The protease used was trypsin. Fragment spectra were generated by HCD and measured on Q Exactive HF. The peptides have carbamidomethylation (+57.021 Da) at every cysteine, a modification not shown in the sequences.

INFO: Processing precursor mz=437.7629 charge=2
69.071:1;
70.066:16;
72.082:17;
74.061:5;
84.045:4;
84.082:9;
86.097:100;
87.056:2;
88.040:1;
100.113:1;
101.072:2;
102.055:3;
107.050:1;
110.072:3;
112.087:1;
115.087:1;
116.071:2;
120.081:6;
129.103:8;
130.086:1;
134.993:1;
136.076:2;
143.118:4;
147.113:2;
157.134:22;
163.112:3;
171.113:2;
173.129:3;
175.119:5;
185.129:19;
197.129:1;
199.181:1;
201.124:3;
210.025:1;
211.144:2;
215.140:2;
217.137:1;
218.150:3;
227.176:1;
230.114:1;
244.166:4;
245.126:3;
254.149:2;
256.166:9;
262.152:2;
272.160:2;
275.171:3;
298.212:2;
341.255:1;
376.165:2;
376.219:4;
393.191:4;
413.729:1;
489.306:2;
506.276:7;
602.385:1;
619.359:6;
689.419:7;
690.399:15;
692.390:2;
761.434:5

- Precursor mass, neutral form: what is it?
  By the relation M = (m/z − 1.00728) × 2, M is 873.511 Da.

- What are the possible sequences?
  IAALM[+15.9949]LAR
ID confidence: good, 95%
Could also be: none

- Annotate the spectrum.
  immonium L/I (86.097) | immonium R-NH3 (112.087) | a2 (157.134) | y1 (175.119) | b2 (185.129) | y4-NH3 2+ (245.126) | b3 (256.166) | y4 (506.276) | y5 (619.359) | y6 (690.399) | y7 (761.434)
Apparently also in the isolation window: ALSLLTGAK, 2+, precursor 437.27. Ions: y1 (147.113) | y2 (218.150) | b3 (272.160) | y3 (275.171) | y4 (376.219) | y5 (489.306) | y6 (602.385) | y7 (689.419)